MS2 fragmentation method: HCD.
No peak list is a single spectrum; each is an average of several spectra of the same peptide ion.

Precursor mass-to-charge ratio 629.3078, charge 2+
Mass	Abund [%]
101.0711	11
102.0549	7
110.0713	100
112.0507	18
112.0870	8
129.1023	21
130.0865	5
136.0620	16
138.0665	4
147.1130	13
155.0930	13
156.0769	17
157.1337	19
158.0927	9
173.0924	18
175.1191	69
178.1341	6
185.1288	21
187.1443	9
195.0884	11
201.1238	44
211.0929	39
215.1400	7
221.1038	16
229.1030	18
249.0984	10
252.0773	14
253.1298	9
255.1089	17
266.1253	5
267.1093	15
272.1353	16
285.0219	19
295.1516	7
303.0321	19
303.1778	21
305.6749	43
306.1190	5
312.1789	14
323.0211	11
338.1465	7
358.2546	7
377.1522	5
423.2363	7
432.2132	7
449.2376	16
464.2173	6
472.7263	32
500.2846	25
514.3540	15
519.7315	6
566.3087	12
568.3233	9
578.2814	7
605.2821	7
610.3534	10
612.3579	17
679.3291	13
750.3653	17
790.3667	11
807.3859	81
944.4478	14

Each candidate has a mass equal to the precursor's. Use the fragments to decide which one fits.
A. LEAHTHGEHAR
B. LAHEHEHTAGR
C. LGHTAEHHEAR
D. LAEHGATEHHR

D; LAEHGATEHHR. The b and y ions that match come to 4 for A, 4 for B, 1 for C and 10 for D.

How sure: 99%
Fragment ions: 110.0713: imm H | 807.3859: y(7) | 175.1191: y(1) | 472.7263: y(8)++ | 185.1288: b(2) | 157.1337: a(2) | 173.0924: int(AT) | 750.3653: y(6) | 449.2376: y(3) | 267.1093: int(EH) | 944.4478: y(8) | 312.1789: y(2) | 679.3291: y(5) | 790.3667: y(7)-NH3 | 195.0884: int(HG) | 249.0984: int(EH-H2O) | 158.0927: y(1)-NH3 | 112.0870: imm R-NH3 | 432.2132: y(3)-NH3 | 295.1516: y(2)-NH3 | 102.0549: imm E | 578.2814: y(4) | 338.1465: int(AEH) | 464.2173: y(8)-NH3++ | 266.1253: int(HGA)